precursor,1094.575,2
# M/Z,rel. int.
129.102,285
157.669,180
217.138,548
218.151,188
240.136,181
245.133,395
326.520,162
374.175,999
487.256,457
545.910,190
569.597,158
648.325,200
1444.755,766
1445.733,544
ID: MIEIEKPKIETVEISDDAK
Certainty: good, 90%
Mods: none; Chemical formula: C95H162N22O34S; Calculated mass: 2187.1345 Da; Intensity explained: 73%; Bond coverage: 6 of 18; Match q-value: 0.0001; Observed mass: 2187.135 Da; Residues whose order the peaks leave open: M1-I2, E5-K6, P7-E13, I14-D17, A18-K19
Peaks accounted for:
* 374.175 = b3
* 1444.755 = y13
* 217.138 = a2
* 487.256 = b4
* 245.133 = b2
* 129.102 = y1-H2O
* 648.325 = y6
* 218.151 = y2

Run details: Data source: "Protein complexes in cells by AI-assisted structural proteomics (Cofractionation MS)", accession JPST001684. Species of origin: Bacillus subtilis subsp. subtilis str. 168. Sample details: strain: 168. Protein digestion was performed with trypsin. The peptides were measured on Q Exactive.